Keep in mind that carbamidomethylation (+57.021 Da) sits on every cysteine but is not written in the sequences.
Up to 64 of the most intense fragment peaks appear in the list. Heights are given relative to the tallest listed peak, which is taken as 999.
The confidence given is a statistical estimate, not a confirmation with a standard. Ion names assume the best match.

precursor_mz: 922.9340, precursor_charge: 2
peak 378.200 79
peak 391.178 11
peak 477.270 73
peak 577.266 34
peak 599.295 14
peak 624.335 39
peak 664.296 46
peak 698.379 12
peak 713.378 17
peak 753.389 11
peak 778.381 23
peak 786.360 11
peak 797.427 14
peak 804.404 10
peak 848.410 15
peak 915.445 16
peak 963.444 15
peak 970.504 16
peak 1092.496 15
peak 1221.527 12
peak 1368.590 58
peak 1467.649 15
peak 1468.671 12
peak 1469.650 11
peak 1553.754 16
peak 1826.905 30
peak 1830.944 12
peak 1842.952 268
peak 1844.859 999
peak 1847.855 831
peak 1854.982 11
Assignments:
b2	378.200
y3	391.178
b3	477.270
y4	577.266
b4	624.335
y5	664.296
b5	753.389
y7	848.410
y8	963.444
y9	1092.496
y10	1221.527
y11	1368.590
y12	1467.649
parent	1844.859
Proposed peptide: YK[hydroxyisobutyryl]VFEEDALSWEDK
Reliability: high
Modified residues: hydroxyisobutyrylation on K2; Elemental formula: C85H121N17O29; Calculated monoisotopic mass: 1843.8516 Da; Mass error: +1.0 ppm; Cleavages seen: 9 of 13; From protein: Cytoplasmic dynein 1 heavy chain 1 (Dync1h1, Q9JHU4); Residues: 1511-1524; Neutral mass: 1843.853 Da; Peptide ends: one end was not made by the enzyme; Order taken from the database: Y1-K2, A8-L9, E12-K14

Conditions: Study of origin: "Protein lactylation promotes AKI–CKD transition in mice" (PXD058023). Source organism: Mus musculus. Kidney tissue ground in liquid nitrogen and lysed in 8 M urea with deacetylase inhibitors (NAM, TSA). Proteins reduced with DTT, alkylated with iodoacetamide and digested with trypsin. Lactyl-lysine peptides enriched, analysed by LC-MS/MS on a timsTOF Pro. Sample details: material: kidney. The digestion used trypsin. Measurements were performed with timsTOF Pro as the instrument. Fragments with a clear isotope pattern were recalculated as singly charged ions.